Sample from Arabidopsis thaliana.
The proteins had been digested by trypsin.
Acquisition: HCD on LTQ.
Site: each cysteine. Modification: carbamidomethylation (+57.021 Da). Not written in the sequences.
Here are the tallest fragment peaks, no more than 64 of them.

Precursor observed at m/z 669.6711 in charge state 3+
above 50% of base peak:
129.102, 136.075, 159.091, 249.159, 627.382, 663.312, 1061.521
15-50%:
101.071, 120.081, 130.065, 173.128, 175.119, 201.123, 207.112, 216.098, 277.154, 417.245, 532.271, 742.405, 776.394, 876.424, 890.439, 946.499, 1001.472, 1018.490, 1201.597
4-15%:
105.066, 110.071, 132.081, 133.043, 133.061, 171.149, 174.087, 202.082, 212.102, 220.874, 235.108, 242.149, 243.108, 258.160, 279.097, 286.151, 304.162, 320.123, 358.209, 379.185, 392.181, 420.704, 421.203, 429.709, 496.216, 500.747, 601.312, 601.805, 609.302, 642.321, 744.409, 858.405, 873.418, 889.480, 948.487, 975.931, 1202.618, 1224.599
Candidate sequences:
1. SFKPNNSTIQNLMDIER: confident
PTMs: none | Formula: C85H139N25O29S | Mass error: +1.2 ppm | Bonds covered: 10 of 16 | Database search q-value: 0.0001 | Precursor neutral mass: 2005.991 Da
Fragment matches: 101.071 [immonium Q]; 120.081 [immonium F]; 175.119 [y1]; 207.112 [a2]; 235.108 [b2]; 286.151 [y2-H2O]; 304.162 [y2]; 379.185 [b7-H2O 2+]; 417.245 [y3]; 429.709 [b8-H2O 2+]; 500.747 [y8-H2O 2+]; 532.271 [y4]; 663.312 [y5]; 776.394 [y6]; 858.405 [b8-H2O]; 873.418 [y7-NH3]; 876.424 [b8]; 890.439 [y7]; 1001.472 [y8-NH3]; 1018.490 [y8]